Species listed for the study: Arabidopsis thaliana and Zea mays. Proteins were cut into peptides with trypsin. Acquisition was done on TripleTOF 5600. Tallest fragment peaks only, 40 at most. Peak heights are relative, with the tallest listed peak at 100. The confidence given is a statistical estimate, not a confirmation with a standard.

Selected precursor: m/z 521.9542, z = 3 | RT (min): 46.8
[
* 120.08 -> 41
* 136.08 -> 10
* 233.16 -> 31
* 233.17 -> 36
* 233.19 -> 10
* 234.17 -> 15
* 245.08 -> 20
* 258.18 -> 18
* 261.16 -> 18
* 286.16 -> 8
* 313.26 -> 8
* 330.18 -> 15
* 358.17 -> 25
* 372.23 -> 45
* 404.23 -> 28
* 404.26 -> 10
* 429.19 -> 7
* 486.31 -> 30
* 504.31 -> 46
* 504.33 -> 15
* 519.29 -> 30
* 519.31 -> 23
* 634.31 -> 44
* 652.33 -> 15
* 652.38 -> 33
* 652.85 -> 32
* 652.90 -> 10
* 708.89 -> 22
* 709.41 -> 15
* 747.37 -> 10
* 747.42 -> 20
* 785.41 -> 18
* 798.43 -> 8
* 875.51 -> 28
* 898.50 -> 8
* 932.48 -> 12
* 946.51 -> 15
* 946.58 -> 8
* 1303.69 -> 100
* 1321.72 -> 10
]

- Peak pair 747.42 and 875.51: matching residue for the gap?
  The peaks are 128.09 apart, matching lysine (K) with residue mass 128.09.

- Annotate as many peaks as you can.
  1303.69 (y12), 372.23 (y4), 634.31 (y6), 120.08 (immonium F), 233.16 (a2), 519.29 (y5), 875.51 (y8), 358.17 (b3-H2O), 708.89 (y13^2), 747.42 (y7), 245.08 (int. DE), 261.16 (b2), 652.33 (y12^2), 946.51 (y9), 429.19 (int. DELA)

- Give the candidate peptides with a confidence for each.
  FLDELAKIDFPGAK, probability 99%

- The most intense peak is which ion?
  The peak at m/z 1303.69 is assigned to y12, which represents the last 12 residues (DELAKIDFPGAK), charge 1+.

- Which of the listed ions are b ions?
  b2.

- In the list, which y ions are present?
  y4, y5, y6, y7, y8, y9, y12 and y13.

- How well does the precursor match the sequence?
  The calculated m/z comes out at 521.9521, for an error of +4.0 ppm.